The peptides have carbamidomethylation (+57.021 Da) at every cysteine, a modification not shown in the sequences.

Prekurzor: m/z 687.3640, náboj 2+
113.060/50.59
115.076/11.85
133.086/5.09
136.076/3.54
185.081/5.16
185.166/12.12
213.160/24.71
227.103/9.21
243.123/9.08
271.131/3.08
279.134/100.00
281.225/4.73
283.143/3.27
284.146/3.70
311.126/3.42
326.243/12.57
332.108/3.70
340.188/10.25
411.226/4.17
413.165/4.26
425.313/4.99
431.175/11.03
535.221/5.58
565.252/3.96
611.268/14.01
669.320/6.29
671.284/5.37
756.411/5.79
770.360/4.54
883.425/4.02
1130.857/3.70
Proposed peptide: VLIVSEDPELPY
Estimated confidence: high, 85%
Next best: other (very low, 15%)
Mods: none
Chemical formula: C64H100N12O21
Calculated mass: 1372.7126 Da
Share of listed intensity explained: 56%
Bond coverage: 5 of 11
Protein match: Apoptosis-inducing factor 1, mitochondrial (AIFM1, O95831)
Location: 159-170
Taxon: Homo sapiens
Precursor neutral mass: 1372.713 Da
Specificity: one end was not made by the enzyme
Stretches of unproven order: V1-L2, S5-D7, P8-L10, P11-Y12
Peak assignments: 136.076 -> imm(Y) | 185.166 -> a(2) | 213.160 -> b(2) | 227.103 -> internal PE | 279.134 -> y(2) | 326.243 -> b(3) | 332.108 -> internal SED | 340.188 -> internal PEL | 425.313 -> b(4) | 431.175 -> internal VSED | 756.411 -> b(7)

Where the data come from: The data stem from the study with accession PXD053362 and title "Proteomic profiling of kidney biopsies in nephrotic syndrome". The sample was sourced from Homo sapiens. Experimental condition: material: laser-microdissected kidney biopsy tissue (FFPE); clinical group: idiopathic nephrotic syndrome. Cleavage enzyme: trypsin. Run on Orbitrap Exploris 480, fragmented with HCD.